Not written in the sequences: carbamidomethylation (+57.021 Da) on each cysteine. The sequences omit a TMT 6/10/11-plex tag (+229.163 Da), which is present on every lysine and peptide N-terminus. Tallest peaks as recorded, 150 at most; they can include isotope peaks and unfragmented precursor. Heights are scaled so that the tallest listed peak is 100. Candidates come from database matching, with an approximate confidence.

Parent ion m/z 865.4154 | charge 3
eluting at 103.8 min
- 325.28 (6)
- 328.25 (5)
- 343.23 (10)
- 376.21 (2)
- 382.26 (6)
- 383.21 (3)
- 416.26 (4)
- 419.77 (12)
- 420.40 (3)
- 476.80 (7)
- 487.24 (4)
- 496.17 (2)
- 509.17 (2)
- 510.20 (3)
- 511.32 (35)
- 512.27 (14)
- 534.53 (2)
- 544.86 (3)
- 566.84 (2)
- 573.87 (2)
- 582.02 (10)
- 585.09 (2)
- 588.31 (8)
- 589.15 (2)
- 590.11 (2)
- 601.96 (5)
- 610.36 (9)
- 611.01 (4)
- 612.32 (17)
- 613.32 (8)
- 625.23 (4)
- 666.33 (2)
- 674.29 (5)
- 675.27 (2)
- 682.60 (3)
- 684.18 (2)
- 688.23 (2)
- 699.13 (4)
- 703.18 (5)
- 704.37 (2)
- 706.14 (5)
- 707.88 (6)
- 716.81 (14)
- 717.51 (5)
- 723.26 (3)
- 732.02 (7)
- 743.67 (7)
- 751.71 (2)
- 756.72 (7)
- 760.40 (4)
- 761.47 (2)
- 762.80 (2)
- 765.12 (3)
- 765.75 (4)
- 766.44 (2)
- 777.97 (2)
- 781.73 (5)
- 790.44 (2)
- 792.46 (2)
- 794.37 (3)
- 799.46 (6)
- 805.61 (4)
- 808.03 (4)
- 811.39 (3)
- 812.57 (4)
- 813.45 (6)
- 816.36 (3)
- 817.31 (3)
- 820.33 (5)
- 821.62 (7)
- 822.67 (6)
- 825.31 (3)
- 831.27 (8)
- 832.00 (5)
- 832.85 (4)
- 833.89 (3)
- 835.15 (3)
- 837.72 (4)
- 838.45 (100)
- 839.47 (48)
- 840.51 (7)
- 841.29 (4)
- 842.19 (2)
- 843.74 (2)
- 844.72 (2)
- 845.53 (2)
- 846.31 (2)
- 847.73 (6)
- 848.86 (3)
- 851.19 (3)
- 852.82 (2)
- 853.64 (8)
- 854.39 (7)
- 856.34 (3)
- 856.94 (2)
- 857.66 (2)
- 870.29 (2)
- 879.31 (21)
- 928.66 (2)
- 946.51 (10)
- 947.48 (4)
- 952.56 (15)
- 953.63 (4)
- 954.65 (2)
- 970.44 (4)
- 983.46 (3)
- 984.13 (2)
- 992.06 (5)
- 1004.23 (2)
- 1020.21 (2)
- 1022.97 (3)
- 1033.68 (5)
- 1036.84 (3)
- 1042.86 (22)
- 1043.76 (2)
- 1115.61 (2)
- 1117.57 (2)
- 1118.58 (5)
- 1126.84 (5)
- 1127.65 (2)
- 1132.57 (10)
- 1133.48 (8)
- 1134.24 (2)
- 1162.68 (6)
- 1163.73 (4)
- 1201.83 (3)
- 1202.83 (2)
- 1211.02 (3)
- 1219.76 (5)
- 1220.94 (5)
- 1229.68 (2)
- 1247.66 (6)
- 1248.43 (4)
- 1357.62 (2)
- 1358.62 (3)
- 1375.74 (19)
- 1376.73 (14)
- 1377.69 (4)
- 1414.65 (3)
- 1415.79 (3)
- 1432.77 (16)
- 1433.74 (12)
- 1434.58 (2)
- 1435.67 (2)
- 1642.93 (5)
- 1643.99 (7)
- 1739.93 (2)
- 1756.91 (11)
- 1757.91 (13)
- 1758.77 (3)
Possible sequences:
#1 WATN[Deamidated]GADGEDQGPLNPETPAPAR (confident)
Modifications: deamidation on N4; Calculated mass: 2593.2248 Da; Intensity explained: 58%; Protein's organism: Paratrimastix pyriformis; Neutral mass: 2593.224 Da; Stretches of unproven order: N4-G5, A6-E9, P13-L14, P16-E17, P19-A20, P21-R23
Ion assignments:
y3-H2O 325.28
y3 343.23
b1 416.26
y8^2+ 419.77
b2 487.24
y5 511.32
y5 13C 512.27
y11^2+ 582.02
b3 588.31
b3 13C 589.15
y12^2+ 610.36
y6 612.32
y6 13C 613.32
b12^2+ 716.81
y14^2+ 732.02
b5 760.40
b5 13C 761.47
y8 838.45
y8 13C 839.47
b15^2+ 879.31
b7 or y19^2+ 946.51
y9 952.56
y9 13C 953.63
b18^2+ 1042.86
b9 1132.57
b9 13C 1133.48
y11 1162.68
y11 13C 1163.73
y12 1219.76
b10 1247.66
b11 1375.74
b11 13C 1376.73
b12-H2O 1414.65
b12-H2O 13C 1415.79
b12 1432.77
b12 13C 1433.74
b14 1642.93
b15 1756.91
b15 13C 1757.91

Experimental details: The sample was obtained from Paratrimastix pyriformis. Experimental condition: material: cells; tmt channels: differential centrifugation subcellular fractions (LOPIT). Peptides were produced with trypsin as the protease. Instrument = Orbitrap Fusion; fragmentation = CID. Fragments were measured at unit resolution, so match them within 0.5 m/z.